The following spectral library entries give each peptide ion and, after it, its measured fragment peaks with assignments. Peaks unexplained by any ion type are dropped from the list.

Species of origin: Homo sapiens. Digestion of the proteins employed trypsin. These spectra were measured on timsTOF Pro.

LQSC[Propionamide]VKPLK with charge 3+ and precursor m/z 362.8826
260.199=0.21(y2)  357.251=1.00(y3)  423.248=0.12(y7++)  467.336=0.22(y4-H2O)  485.349=0.85(y4)
584.419=0.15(y5)  712.379=0.14(b6-H2O)  758.464=0.18(y6)  809.434=0.07(b7-H2O)  845.494=0.17(y7)
How sure: 0.99